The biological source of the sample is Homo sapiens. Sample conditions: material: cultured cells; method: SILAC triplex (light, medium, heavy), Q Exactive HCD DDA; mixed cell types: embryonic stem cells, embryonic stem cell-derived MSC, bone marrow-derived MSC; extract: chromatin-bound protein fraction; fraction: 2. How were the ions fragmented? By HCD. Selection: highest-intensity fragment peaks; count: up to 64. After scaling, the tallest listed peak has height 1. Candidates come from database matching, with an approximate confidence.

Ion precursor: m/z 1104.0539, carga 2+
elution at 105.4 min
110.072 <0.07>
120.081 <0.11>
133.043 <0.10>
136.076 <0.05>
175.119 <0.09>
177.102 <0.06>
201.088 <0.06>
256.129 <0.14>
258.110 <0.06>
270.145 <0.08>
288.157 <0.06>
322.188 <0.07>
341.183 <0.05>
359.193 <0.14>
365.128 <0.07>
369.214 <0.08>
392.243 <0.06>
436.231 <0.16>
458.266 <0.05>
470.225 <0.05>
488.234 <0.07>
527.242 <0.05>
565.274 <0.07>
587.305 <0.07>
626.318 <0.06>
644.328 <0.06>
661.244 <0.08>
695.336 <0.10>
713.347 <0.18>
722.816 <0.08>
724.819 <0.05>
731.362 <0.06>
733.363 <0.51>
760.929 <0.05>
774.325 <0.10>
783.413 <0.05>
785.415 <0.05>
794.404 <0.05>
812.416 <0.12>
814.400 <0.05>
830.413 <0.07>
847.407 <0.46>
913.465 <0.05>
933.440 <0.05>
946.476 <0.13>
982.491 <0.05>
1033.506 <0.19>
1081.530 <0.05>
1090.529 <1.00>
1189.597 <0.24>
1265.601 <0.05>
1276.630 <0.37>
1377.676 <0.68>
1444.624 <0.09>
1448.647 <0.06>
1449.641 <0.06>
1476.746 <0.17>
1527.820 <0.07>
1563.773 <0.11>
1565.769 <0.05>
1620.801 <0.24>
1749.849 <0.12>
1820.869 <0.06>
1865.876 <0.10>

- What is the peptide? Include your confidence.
  VSSLAEGSVTSVGSVNPAENFR
Probability correct: 0.99

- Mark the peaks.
  1090.529 y10; 1377.676 y13; 733.363 y6; 847.407 y7; 1276.630 y12; 1620.801 y16; 1189.597 y11; 1033.506 y9; 713.347 b8-H2O; 1476.746 y14; 436.231 y3; 256.129 b3-H2O; 359.193 int(SSLA); 946.476 y8; 1749.849 y17; 812.416 b9-H2O; 1563.773 y15; 120.081 immonium F; 175.119 y1; 270.145 int(SSL-H2O); 369.214 b4-H2O; 322.188 y2; 565.274 y4; 587.305 b6; 258.110 int(AEG); 1820.869 y18; 731.362 b8; 626.318 b7-H2O; 288.157 int(SSL); 201.088 int(AE); 644.328 b7; 458.266 b5; 913.465 b10-H2O

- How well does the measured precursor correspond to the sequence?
  We calculate m/z 1104.0506, so the error is +3.0 ppm.

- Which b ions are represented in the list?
  b5, b6, b7 and b8.

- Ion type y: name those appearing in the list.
  y1, y2, y3, y4, y6, y7, y8, y9, y10, y11, y12, y13, y14, y15, y16, y17 and y18.

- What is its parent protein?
  X-ray repair cross-complementing protein 5 (XRCC5, P13010), residues 578 to 599.